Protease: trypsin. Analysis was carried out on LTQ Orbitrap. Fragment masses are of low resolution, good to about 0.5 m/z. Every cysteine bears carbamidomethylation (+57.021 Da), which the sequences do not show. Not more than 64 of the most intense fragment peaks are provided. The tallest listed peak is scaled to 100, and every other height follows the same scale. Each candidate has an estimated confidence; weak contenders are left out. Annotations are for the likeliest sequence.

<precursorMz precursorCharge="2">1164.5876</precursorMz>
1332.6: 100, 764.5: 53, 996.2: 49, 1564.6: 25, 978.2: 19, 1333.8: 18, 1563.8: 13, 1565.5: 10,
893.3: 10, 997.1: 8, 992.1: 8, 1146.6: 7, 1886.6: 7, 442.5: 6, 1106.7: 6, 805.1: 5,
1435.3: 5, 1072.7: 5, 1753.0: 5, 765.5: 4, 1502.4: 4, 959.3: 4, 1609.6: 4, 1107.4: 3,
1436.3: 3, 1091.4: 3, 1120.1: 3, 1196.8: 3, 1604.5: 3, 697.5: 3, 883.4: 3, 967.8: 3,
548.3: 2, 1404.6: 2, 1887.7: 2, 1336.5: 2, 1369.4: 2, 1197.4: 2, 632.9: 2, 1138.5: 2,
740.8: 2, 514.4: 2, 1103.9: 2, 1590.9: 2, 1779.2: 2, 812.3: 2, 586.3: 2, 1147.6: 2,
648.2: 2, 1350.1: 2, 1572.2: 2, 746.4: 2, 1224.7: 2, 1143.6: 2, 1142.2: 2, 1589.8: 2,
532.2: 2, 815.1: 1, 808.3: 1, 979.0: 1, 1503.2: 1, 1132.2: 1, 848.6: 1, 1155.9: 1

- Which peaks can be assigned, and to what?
  764.5 -> y7, 893.3 -> y8, 1332.6 -> y12, 1072.7 -> y19²⁺, 883.4 -> b8, 996.2 -> b9, 1336.5 -> b12, 1435.3 -> b13, 1564.6 -> b14, 1886.6 -> b17, 1120.1 -> y20-H2O²⁺, 978.2 -> b9-H2O, 548.3 -> a5, 765.5 -> y7 M+1, 979.0 -> b9-H2O M+1, 997.1 -> b9 M+1, 1333.8 -> y12 M+1, 1436.3 -> b13 M+1, 1565.5 -> b14 M+1, 1887.7 -> b17 M+1

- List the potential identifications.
  AIDYLYSGIPENVEPPQPVAR, probability 99%

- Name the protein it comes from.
  Ubiquitin receptor RAD23 (Os06g0264300, A3BAG6), residues 199 to 219.

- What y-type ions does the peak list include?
  y7, y8, y12 and y19.

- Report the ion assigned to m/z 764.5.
  m/z 764.5 is assigned as y7, that is, the last 7 residues (PPQPVAR), charge 1+.

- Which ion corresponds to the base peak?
  Assignment for m/z 1332.6: y12, i.e. the last 12 residues (PENVEPPQPVAR), charge 1+.